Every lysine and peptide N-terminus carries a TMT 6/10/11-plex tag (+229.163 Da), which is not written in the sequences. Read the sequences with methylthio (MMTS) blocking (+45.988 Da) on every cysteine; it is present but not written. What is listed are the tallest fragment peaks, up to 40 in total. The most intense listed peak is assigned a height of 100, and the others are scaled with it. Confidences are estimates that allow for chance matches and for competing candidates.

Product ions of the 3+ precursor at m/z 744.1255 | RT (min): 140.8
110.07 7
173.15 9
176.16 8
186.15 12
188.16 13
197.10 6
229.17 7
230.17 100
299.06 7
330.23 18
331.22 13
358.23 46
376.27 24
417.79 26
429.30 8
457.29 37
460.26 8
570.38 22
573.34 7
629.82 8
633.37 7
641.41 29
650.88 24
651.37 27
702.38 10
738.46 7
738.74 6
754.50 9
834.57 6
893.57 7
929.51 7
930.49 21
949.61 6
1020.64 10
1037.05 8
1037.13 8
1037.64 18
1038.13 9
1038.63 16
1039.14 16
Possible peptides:
1. QVLALQSQLADTKK, 99%
Modified residues: only the fixed ones; Precursor mass error: -5.3 ppm; Cleavages seen: 9 of 13; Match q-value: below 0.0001; Observed mass: 2229.355 Da; Order not fixed by the main ion series: Q6-L9, T12-K13
Peak labels: 376.27 -> y1; 834.57 -> y3; 417.79 -> y3^2; 949.61 -> y4; 1020.64 -> y5; 358.23 -> b1; 457.29 -> b2; 570.38 -> b3; 641.41 -> b4; 754.50 -> b5; 330.23 -> a1; 429.30 -> a2; 738.46 -> parent-17^3; 230.17 -> intact tag

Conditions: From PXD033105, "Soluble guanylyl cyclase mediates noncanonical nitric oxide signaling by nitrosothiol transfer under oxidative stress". The study covers Mus musculus and Rattus norvegicus. Peptides were produced with trypsin as the protease. Run on Q Exactive HF.